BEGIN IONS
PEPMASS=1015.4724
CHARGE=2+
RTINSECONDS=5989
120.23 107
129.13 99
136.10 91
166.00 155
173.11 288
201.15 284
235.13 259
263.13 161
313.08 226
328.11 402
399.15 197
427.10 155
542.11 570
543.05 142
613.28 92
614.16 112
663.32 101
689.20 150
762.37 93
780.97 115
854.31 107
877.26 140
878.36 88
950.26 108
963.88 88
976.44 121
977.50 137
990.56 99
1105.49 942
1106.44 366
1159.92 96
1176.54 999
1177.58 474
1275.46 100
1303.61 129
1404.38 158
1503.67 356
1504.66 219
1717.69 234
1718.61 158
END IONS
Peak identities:
imm Y	136.10
y1	166.00
a2	173.11
b2	201.15
y2	313.08
b6	762.37
y7	854.31
b7	877.26
b7 M+1	878.36
b8	990.56
b9	1105.49
b9 M+1	1106.44
b10	1176.54
b10 M+1	1177.58
b13	1503.67
b13 M+1	1504.66
b15	1717.69
b15 M+1	1718.61
Sequence: SIIEYRDLDAPDDVDFF
Estimated probability: 99%
Molecular formula: C92H132N20O32
Precursor error: -0.7 ppm
Intensity explained: 60%
Cleavages seen: 9 of 16
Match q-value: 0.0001
Measured neutral mass: 2028.930 Da
Stretches of unproven order: S1-I2, I3-R6, P11-D13, V14-D15

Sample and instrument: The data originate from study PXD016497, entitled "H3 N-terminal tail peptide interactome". The specimen is from Xenopus laevis. Sample conditions: material: egg extract; extract: biotinylated H3.3 N-terminal tail peptide pull-down, streptavidin beads. Cleavage enzyme: trypsin. Fragmentation: HCD; instrument: Orbitrap Fusion. Expect fragment mass errors of up to 0.5 m/z.